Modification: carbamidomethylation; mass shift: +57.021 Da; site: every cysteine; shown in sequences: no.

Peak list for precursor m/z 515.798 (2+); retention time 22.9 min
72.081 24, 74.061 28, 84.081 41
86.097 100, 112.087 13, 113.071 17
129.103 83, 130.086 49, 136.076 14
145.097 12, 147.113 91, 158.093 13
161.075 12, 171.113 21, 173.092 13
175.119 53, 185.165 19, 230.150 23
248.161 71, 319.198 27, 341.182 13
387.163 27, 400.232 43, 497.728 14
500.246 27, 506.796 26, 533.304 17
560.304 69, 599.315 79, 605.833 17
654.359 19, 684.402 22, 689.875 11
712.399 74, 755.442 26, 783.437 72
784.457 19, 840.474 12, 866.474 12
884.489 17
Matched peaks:
y1 147.113
y2 248.161
y3 319.198
b3 387.163
b4 500.246
b5 599.315
b6 712.399
b7 783.437
b8 884.489
y1-H2O 129.103
y1-NH3 130.086
y2-H2O 230.150
b8-H2O 866.474
a6 684.402
a7 755.442
precursor-H2O^2 506.796
int. AT-CO 145.097
int. AT 173.092
V immonium 72.081
T immonium 74.061
K-NH3 immonium 84.081
L/I immonium 86.097
R-NH3 immonium 112.087
Best hit: RDDIVLATK
P(correct): 0.95
Elemental formula: C44H79N13O15
Intensity explained: 71%
Source protein: Aldoketoreductase (FRAAL5526, Q0REF1)
Protein positions: 72-80
Neutral mass: 1029.581 Da
Order not fixed by the main ion series: R1-D3

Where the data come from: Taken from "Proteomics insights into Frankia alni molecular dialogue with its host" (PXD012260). Species of origin: Frankia alni ACN14a. The digestion used trypsin. The instrument was Q Exactive.